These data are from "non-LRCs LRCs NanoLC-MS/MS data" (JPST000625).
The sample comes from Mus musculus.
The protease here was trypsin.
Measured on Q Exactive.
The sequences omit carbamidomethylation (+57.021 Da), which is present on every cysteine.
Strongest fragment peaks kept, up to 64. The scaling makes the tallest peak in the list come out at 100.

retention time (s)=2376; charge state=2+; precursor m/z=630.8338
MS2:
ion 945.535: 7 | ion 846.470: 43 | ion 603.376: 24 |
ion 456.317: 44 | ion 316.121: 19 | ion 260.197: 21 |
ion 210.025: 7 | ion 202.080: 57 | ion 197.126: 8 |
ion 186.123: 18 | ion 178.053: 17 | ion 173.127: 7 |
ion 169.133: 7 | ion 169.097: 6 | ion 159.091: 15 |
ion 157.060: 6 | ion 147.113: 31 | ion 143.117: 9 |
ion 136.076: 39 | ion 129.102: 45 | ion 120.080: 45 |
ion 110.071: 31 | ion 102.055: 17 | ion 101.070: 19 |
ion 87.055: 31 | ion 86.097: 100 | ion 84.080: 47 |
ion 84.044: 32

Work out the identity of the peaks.
y1	147.113
y2	260.197
y4	456.317
y5	603.376
y7	846.470
y8	945.535
b2	202.080
b3	316.121
y1-H2O	129.102
int PV-CO	169.133
int PV	197.126
E-H2O immonium	84.044
K-NH3 immonium	84.080
L/I immonium	86.097
N immonium	87.055
E immonium	102.055
F immonium	120.080

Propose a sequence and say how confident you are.
SNNVNEFPVLK
Confidence in the match: 0.99
Other candidates: none

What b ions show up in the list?
b2 and b3.